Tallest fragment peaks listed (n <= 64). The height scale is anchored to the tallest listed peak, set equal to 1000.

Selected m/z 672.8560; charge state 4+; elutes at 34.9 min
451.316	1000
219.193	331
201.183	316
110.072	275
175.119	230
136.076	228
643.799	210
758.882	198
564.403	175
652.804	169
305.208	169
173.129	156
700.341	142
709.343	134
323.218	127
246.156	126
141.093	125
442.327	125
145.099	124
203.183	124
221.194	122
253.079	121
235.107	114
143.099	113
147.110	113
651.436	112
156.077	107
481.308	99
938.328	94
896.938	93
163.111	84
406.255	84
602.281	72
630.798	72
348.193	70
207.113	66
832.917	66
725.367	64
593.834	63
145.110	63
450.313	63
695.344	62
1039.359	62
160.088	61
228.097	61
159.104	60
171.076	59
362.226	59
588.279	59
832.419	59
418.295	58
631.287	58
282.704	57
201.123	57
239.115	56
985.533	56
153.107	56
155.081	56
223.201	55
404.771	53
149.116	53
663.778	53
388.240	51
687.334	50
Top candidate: YAILHHEDSHTIVFESGTSIK(itraq8), probability 0.99
PTMs: an iTRAQ 8-plex tag on K21 | Error: +3.2 ppm | Neutral mass: 2687.395 Da
Assigned peaks:
451.32 y1 +K(itraq8)
564.40 y2 +I
282.70 y2²⁺
651.44 y3 +S
235.11 b2 +YA
348.19 b3 +I
602.28 b10²⁺
652.80 b11²⁺ +T
709.34 b12²⁺ +I
758.88 b13²⁺ +V
832.42 b14²⁺ +F
896.94 b15²⁺ +E
643.80 b11-H2O²⁺
700.34 b12-H2O²⁺
207.11 a2
173.13 internal SI-CO
201.12 internal SI
239.12 internal HT
110.07 imm. H
136.08 imm. Y
832.92 b14²⁺ isotope

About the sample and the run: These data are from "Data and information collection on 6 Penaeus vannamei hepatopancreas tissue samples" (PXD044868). The sample was sourced from Penaeus vannamei. Conditions of this sample: material: hepatopancreas; treatment: white spot syndrome virus infection; time: 12 h post infection. Protease for the digest: trypsin. Instrument = Q Exactive HF.